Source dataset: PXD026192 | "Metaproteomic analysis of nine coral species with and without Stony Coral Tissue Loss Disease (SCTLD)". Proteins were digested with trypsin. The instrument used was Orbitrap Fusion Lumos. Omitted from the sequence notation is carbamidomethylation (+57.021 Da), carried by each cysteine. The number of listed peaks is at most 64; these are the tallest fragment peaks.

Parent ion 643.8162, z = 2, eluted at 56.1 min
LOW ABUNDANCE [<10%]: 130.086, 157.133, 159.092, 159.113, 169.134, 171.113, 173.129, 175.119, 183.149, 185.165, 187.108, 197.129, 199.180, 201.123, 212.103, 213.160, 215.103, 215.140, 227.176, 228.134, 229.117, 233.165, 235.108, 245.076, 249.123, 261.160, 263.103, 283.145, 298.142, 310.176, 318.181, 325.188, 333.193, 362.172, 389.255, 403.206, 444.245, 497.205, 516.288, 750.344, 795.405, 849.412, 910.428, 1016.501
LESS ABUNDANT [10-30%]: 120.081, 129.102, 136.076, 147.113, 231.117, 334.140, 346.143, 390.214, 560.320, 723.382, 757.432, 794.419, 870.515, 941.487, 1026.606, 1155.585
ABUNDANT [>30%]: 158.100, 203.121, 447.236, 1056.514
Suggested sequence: MVDFAYIGGWK
Chance of being right: 0.99
Mods: none
Molecular formula: C62H87N13O15S
Monoisotopic mass: 1285.6165 Da
Precursor error: +1.0 ppm
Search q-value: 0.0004
Stretches of unproven order: none
Peak annotations: 147.113 [y1], 333.193 [y2], 390.214 [y3], 447.236 [y4], 560.320 [y5], 723.382 [y6], 794.419 [y7], 941.487 [y8], 1056.514 [y9], 1155.585 [y10], 231.117 [b2], 346.143 [b3], 129.102 [y1-H2O], 130.086 [y1-NH3], 203.121 [a2], 171.113 [internal IG], 187.108 [internal VD-CO], 215.103 [internal VD], 228.134 [internal IGG], 235.108 [internal AY], 263.103 [internal DF], 334.140 [internal DFA], 362.172 [internal VDF], 497.205 [internal DFAY], 120.081 [imm(F)], 136.076 [imm(Y)], 159.092 [imm(W)]